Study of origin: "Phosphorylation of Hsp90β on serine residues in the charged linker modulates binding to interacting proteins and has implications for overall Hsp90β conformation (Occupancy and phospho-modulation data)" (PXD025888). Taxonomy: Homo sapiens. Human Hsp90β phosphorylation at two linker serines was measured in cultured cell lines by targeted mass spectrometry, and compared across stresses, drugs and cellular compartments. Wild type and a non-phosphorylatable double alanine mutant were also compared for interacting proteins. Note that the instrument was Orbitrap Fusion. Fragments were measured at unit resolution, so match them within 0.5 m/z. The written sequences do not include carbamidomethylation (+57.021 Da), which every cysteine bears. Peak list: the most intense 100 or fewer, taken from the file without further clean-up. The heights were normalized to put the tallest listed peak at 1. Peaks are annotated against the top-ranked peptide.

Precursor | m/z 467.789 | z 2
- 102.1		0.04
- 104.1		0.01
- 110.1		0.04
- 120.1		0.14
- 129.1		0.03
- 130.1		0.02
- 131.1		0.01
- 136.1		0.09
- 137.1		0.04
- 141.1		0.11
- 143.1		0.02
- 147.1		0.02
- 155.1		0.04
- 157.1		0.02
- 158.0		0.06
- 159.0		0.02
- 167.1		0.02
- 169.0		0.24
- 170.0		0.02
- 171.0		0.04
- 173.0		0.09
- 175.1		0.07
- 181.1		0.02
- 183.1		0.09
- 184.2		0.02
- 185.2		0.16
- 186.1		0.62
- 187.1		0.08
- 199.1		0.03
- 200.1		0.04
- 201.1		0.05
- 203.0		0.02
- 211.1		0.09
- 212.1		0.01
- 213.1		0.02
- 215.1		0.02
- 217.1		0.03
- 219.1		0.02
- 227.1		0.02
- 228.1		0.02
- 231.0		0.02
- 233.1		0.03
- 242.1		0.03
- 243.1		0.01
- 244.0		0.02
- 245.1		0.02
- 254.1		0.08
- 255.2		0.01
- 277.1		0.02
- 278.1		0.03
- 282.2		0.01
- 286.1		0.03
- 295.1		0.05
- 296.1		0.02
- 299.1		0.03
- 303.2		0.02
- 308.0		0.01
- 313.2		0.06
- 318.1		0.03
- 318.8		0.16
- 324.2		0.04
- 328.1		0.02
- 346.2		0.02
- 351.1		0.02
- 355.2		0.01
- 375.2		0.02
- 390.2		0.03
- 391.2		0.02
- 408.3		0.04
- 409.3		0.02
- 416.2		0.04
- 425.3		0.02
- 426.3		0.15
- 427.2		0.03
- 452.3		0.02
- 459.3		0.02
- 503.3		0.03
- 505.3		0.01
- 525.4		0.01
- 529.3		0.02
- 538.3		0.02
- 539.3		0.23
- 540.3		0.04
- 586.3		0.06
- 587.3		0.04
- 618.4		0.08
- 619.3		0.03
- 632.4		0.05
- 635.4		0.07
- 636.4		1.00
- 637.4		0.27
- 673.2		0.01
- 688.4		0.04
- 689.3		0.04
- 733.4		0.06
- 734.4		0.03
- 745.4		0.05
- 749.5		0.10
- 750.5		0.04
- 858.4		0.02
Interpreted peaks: 185.2 = y1+ +R[Label:13C(6)15N(4)] | 313.2 = y2+ +Q | 426.3 = y3+ +L | 539.3 = y4+ +L | 636.4 = y5+ +P | 318.8 = y5++ | 749.5 = y6+ +L | 186.1 = b2+ +AN | 299.1 = b3+ +L | 750.5 = b7+ | 167.1 = y1-H2O+ | 295.1 = y2-H2O+ | 408.3 = y3-H2O+ | 618.4 = y5-H2O+ | 169.0 = b2-NH3+ | 733.4 = b7-NH3+ | 158.0 = a2+ | 427.2 = y3+ isotope | 540.3 = y4+ isotope | 637.4 = y5+ isotope | 734.4 = b7-NH3+ isotope
ID: ANLPLLQR[Label:13C(6)15N(4)], confident, 99%
Monoisotopic mass: 933.5635 Da; Matched intensity: 57%; Neutral mass: 933.563 Da